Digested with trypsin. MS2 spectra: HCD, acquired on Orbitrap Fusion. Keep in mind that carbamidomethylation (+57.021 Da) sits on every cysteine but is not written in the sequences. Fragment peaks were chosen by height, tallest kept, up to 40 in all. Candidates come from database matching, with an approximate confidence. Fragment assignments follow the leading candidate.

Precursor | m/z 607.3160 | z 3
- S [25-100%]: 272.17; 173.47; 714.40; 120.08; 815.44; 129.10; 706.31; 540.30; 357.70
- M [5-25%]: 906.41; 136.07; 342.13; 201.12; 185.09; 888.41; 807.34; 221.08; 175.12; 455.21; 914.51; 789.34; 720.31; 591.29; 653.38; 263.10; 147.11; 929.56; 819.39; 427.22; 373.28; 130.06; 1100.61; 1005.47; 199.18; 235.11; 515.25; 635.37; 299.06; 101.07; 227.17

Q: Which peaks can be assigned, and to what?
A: 147.11 (y1 +K), 373.28 (y3 +IL), 714.40 (y6 +PED), 357.70 (y6^2+), 815.44 (y7 +T), 914.51 (y8 +V), 1100.61 (y10 +SV), 263.10 (b2 +FD), 720.31 (b6), 807.34 (b7 +S), 906.41 (b8 +V), 1005.47 (b9 +V), 129.10 (y1-H2O), 789.34 (b7-H2O), 888.41 (b8-H2O), 235.11 (a2), 199.18 (int(IL-CO)), 201.12 (int(VT)), 227.17 (int(IL)), 342.13 (int(PED)), 427.22 (int(VTPE)), 455.21 (int(PEDI)), 120.08 (F immonium)

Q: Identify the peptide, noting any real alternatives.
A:
* FDDDKVSVVTPEDILK, probability 99%

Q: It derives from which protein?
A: Ubiquitin carboxyl-terminal hydrolase (ROHU_019752, A0A498N6B6), residues 426 to 441.

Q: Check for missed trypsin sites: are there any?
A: The peptide has 1, after K5.